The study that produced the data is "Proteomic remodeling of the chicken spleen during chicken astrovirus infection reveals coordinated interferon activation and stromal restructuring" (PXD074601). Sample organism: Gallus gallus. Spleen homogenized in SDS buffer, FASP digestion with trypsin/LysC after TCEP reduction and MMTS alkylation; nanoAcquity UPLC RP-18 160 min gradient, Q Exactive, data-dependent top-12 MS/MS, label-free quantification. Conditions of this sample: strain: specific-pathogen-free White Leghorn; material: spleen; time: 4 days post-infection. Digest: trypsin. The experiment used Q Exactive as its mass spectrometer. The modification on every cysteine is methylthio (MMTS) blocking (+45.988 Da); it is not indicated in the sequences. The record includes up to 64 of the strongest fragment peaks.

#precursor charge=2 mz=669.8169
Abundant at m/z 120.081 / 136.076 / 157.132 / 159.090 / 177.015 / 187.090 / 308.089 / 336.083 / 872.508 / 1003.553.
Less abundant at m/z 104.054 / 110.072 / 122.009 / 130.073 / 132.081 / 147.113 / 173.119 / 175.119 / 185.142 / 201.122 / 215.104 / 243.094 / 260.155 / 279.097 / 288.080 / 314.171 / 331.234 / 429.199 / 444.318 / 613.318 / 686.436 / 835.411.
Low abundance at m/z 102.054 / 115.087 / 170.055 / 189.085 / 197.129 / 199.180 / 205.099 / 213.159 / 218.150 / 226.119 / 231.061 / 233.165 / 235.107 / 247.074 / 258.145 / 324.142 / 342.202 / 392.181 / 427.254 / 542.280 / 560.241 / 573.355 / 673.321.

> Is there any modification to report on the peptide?
No modifications to list.

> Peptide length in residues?
It has 11 residues.

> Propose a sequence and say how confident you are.
CWMDALELALK
Conf.: confident

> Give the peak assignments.
y1 (147.113); y3 (331.234); y4 (444.318); y5 (573.355); y8 (872.508); y9 (1003.553); b2 (336.083); a1 (122.009); a2 (308.089); ALE internal (314.171); ALEL internal (427.254); DALE internal (429.199); imm E (102.054); imm M (104.054); imm W (159.090)